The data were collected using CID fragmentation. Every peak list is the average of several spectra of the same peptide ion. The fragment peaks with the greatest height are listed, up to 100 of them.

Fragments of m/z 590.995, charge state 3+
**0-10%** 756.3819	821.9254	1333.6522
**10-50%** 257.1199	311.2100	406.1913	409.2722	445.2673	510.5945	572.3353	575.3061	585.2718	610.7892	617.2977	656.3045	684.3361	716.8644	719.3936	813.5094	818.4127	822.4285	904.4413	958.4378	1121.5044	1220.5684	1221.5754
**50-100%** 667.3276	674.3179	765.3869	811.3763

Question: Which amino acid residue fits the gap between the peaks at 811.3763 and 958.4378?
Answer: Gap: 147.0615 | Match: phenylalanine (F) | Residue mass: 147.0684

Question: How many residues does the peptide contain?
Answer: Number of residues: 16.

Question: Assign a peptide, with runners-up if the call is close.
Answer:
* KLPVLVYFHGGGFVTH (confidence 0.99)

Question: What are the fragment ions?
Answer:
y2: 257.1199
y8(2+): 406.1913
internal PVLV: 409.2722
y14(3+): 510.5945
internal PVLVY: 572.3353
y11(2+): 610.7892
y6: 617.2977
y7-H2O: 656.3045
y12(2+): 667.3276
y7: 674.3179
y13(2+): 716.8644
internal PVLVYF: 719.3936
y14-H2O(2+): 756.3819
y14(2+): 765.3869
y8: 811.3763
b7: 813.5094
y15(2+): 821.9254
y15(2+)+i: 822.4285
y9: 958.4378
y10: 1121.5044
y11: 1220.5684
y11+i: 1221.5754
y12: 1333.6522